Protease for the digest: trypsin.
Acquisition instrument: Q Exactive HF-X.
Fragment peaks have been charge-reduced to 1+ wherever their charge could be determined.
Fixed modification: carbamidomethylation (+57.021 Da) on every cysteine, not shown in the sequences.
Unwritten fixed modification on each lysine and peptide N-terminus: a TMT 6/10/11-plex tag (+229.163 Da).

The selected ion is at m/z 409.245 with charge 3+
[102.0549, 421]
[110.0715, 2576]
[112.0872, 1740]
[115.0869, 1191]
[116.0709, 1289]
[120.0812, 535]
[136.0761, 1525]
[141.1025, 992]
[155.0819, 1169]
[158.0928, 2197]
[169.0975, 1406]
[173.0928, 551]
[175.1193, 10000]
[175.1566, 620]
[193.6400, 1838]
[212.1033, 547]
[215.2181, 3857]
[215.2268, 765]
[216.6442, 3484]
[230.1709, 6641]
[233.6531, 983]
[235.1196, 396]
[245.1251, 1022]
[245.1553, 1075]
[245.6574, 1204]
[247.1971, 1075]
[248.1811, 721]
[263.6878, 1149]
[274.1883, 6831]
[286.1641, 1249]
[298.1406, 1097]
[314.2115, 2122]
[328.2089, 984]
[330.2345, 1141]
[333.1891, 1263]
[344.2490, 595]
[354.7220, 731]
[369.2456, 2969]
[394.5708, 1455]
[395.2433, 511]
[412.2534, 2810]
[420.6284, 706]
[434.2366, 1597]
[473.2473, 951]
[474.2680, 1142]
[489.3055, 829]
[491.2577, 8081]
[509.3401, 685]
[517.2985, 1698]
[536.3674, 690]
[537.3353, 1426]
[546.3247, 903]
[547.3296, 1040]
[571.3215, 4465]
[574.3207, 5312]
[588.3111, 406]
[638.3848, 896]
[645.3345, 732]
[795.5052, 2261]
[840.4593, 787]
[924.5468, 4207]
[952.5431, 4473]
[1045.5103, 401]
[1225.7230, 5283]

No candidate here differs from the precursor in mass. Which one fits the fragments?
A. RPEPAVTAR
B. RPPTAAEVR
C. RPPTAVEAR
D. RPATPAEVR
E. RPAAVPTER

D
The matched b and y ions number 3 for A, 7 for B, 4 for C, 10 for D and 3 for E.

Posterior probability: 99%
What each peak is: 102.0549 E immonium; 112.0872 R-NH3 immonium; 158.0928 y1-NH3; 175.1193 y1; 193.6400 b1 2+; 230.1709 cleaved tag; 233.6531 b2-NH3 2+; 274.1883 y2; 286.1641 y5 2+; 298.1406 internal-PAE; 328.2089 b4 2+; 412.2534 b6 2+; 474.2680 y4; 537.3353 b3-NH3; 571.3215 y5; 638.3848 b4-NH3; 840.4593 y8; 924.5468 a7; 952.5431 b7; 1225.7230 prec